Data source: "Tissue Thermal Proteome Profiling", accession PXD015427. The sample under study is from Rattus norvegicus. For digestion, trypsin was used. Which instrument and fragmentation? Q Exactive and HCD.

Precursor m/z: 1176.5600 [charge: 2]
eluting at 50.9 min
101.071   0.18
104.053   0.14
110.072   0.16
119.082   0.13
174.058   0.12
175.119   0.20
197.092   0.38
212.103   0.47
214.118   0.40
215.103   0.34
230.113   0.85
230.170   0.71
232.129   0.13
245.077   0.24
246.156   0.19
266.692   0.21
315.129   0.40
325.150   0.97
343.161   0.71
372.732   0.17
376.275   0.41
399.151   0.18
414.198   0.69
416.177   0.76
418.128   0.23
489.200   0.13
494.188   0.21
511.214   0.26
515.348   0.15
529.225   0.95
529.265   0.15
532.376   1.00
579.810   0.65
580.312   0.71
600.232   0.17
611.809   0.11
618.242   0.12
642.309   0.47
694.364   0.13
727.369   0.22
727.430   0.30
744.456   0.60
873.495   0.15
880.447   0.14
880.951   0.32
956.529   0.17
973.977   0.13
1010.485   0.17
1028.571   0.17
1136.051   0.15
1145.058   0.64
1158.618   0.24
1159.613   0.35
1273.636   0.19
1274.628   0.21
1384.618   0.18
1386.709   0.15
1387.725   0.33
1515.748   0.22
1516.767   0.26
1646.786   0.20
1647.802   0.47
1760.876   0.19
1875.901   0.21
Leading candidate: [Acetyl]-ATQADLMELDM[Oxidation]AMEPDRK[TMT6plex]
Estimated probability: 75%
Other possibilities: [Acetyl]-ATQADLMELDMAM[Oxidation]EPDRK[TMT6plex] [20%]
Neutral mass: 2351.105 Da
Fragment annotation (top candidate):
- y2, 532.376
- b3-H2O, 325.150
- b5, 529.225
- internal TQAD, 416.177
- b3, 343.161
- cleaved tag, 230.170
- b4, 414.198
- y4, 744.456
- b6, 642.309
- y1, 376.275
- internal QAD, 315.129
- b2-H2O, 197.092
- b2, 215.103
- y4-NH3, 727.430
- b5-H2O, 511.214
- y8-CH4SO, 1158.618
- y9-CH4SO+i, 1274.628
- y9-CH4SO, 1273.636
- imm. Q, 101.071
- y5, 873.495
- y2-NH3, 515.348
- imm. M, 104.053
- internal DLME, 489.200